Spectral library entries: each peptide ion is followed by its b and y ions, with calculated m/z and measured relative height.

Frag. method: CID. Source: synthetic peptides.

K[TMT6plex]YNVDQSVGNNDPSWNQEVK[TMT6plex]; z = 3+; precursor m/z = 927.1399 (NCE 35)
1802.887	1 "y14"
1747.845	1 "b14"
1715.855	1 "y13"
1616.787	16 "y12"
1563.760	31 "b12"
1559.765	2 "y11"
1448.733	9 "b11"
1445.722	6 "y10"
1334.690	14 "b10"
1331.679	22 "y9"
1220.647	17 "b9"
1216.652	100 "y8"
1211.577	1 "y19^2+"
1202.572	53 "b19^2+"
1163.626	79 "b8"
1153.038	28 "b18^2+"
1130.046	5 "y18^2+"
1119.600	12 "y7"
1088.516	22 "b17^2+"
1073.024	4 "y17^2+"
1064.557	25 "b7"
1032.568	30 "y6"
1024.487	28 "b16^2+"
1023.490	8 "y16^2+"
977.525	42 "b6"
967.466	16 "b15^2+"
965.976	13 "y15^2+"
901.947	15 "y14^2+"
874.426	23 "b14^2+"
858.431	34 "y13^2+"
849.467	44 "b5"
846.488	98 "y5"
830.910	11 "b13^2+"
808.897	48 "y12^2+"
782.384	58 "b12^2+"
780.386	18 "y11^2+"
734.440	28 "b4"
732.445	40 "y4"
724.870	18 "b11^2+"
723.365	16 "y10^2+"
667.849	14 "b10^2+"
666.343	21 "y9^2+"
635.371	10 "b3"
610.827	9 "b9^2+"
608.830	79 "y8^2+"
604.387	39 "y3"
582.317	11 "b8^2+"
560.303	4 "y7^2+"
532.782	7 "b7^2+"
521.328	8 "b2"
516.787	4 "y6^2+"
489.266	5 "b6^2+"
475.344	35 "y2"
425.237	2 "b5^2+"
423.748	1 "y5^2+"
376.276	63 "y1"
367.724	2 "b4^2+"
366.726	4 "y4^2+"

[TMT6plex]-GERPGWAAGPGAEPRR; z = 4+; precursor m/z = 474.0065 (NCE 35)
782.427	1 "y7"
733.373	100 "b13^2+"
685.374	2 "y6"
669.388	24 "b4"
668.852	24 "b12^2+"
661.342	11 "y13^2+"
633.333	27 "b11^2+"
628.353	2 "y5"
612.815	7 "y12^2+"
604.822	2 "b10^2+"
584.305	9 "y11^2+"
573.636	34 "b15^3+"
572.335	3 "b3"
557.315	12 "y4"
556.296	48 "b9^2+"
536.278	5 "y15^3+"
527.785	11 "b8^2+"
493.264	5 "y14^3+"
492.267	9 "b7^2+"
491.265	21 "y10^2+"
456.748	23 "b6^2+"
455.746	26 "y9^2+"
441.230	7 "y13^3+"
428.273	17 "y3"
420.228	23 "y8^2+"
416.234	8 "b2"
408.879	3 "y12^3+"
391.717	21 "y7^2+"
363.708	2 "b5^2+"
343.191	1 "y6^2+"
335.198	1 "b4^2+"
331.220	1 "y2"
314.680	3 "y5^2+"
287.192	11 "b1"
279.161	1 "y4^2+"
261.480	1 "y7^3+"
214.640	62 "y3^2+"
175.119	15 "y1"

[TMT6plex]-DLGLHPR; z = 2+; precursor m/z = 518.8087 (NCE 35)
862.498	11 "b6"
765.446	100 "b5"
692.420	91 "y6"
628.387	72 "b4"
579.336	27 "y5"
515.303	4 "b3"
458.281	21 "b2"
431.753	8 "b6^2+"
409.231	21 "y3"
383.226	21 "b5^2+"
346.714	2 "y6^2+"
345.197	84 "b1"
272.172	41 "y2"
175.119	16 "y1"

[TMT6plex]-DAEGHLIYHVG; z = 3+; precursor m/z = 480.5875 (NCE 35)
1128.589	3 "b8"
965.525	2 "b7"
739.357	4 "b5"
701.398	13 "y6"
633.327	100 "b9^2+"
602.298	10 "b4"
588.314	15 "y5"
564.798	30 "b8^2+"
548.283	6 "y10^2+"
545.277	20 "b3"
512.764	3 "y9^2+"
483.266	2 "b7^2+"
475.230	4 "y4"
448.243	29 "y8^2+"
426.724	26 "b6^2+"
419.732	3 "y7^2+"
416.234	2 "b2"
370.182	46 "b5^2+"
345.197	6 "b1"
312.167	3 "y3"
175.108	5 "y2"

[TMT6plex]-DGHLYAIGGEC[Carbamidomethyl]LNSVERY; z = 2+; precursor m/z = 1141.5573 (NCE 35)
1944.932	7 "b16"
1937.917	26 "y17"
1743.837	19 "y15"
1630.753	44 "y14"
1629.789	4 "b13"
1515.746	7 "b12"
1467.690	56 "y13"
1402.662	7 "b11"
1396.653	48 "y12"
1283.568	100 "y11"
1242.632	22 "b10"
1226.547	30 "y10"
1169.526	11 "y9"
1113.589	44 "b9"
1056.568	4 "b8"
1051.020	70 "b17^2+"
1040.483	52 "y8"
999.546	100 "b7"
972.970	26 "b16^2+"
969.462	37 "y17^2+"
908.448	7 "b15^2+"
886.462	74 "b6"
880.452	19 "y7"
872.422	15 "y15^2+"
858.914	26 "b14^2+"
815.425	81 "b5"
767.368	15 "y6"
701.835	15 "b11^2+"
698.830	7 "y12^2+"
653.325	19 "y5"
652.362	30 "b4"
566.293	7 "y4"
557.298	7 "b9^2+"
539.278	33 "b3"
402.219	7 "b2"
345.197	22 "b1"
338.182	7 "y2"

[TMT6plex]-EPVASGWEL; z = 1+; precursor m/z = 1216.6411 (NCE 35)
1085.547	100 "b8"
956.504	55 "b7"
858.436	52 "y8"
770.425	26 "b6"
713.403	22 "b5"
662.314	2 "y6"
626.371	29 "b4"
591.277	2 "y5"
555.334	22 "b3"
456.266	7 "b2"
359.213	10 "b1"